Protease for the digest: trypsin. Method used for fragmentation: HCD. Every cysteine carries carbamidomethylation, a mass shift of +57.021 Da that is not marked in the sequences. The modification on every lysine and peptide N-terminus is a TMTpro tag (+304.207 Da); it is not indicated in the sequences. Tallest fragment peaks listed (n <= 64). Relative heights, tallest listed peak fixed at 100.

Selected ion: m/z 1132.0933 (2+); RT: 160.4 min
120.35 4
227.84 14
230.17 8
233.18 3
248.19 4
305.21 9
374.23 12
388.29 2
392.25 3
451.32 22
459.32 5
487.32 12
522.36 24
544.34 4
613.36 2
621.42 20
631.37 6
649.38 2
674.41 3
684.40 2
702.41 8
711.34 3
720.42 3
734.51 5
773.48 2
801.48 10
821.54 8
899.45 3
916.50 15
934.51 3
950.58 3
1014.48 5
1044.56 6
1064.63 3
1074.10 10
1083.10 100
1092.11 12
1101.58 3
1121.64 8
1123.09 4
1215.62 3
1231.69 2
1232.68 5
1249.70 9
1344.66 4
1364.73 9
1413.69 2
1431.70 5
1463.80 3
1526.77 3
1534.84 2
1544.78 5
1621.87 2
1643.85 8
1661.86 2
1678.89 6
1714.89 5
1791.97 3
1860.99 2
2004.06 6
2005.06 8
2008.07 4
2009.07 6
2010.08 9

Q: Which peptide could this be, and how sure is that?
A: S(ph)IGSAVDQGNESIVAK
Posterior probability: 0.99

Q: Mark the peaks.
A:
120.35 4 ?
227.84 14 ?
230.17 8 ?
233.18 3 ?
248.19 4 ?
305.21 9 cleaved tag
374.23 12 ?
388.29 2 ?
392.25 3 ?
451.32 22 y1
459.32 5 ?
487.32 12 b2-H3PO4
522.36 24 y2
544.34 4 b3-H3PO4
613.36 2 ?
621.42 20 y3
631.37 6 b4-H3PO4
649.38 2 ?
674.41 3 ?
684.40 2 ?
702.41 8 b5-H3PO4
711.34 3 b4-H2O
720.42 3 ?
734.51 5 y4
773.48 2 ?
801.48 10 b6-H3PO4
821.54 8 y5
899.45 3 b6
916.50 15 b7-H3PO4
934.51 3 ?
950.58 3 y6
1014.48 5 b7
1044.56 6 b8-H3PO4
1064.63 3 y7
1074.10 10 ?
1083.10 100 precursor-H3PO4^2
1092.11 12 ?
1101.58 3 b9-H3PO4
1121.64 8 y8
1123.09 4 precursor-H2O^2
1215.62 3 b10-H3PO4
1231.69 2 y9-H2O
1232.68 5 y9-NH3
1249.70 9 y9
1344.66 4 b11-H3PO4
1364.73 9 y10
1413.69 2 ?
1431.70 5 b12-H3PO4
1463.80 3 y11
1526.77 3 ?
1534.84 2 y12
1544.78 5 b13-H3PO4
1621.87 2 y13
1643.85 8 b14-H3PO4
1661.86 2 y14-NH3
1678.89 6 y14
1714.89 5 b15-H3PO4
1791.97 3 y15
1860.99 2 ?
2004.06 6 ?
2005.06 8 ?
2008.07 4 ?
2009.07 6 ?
2010.08 9 ?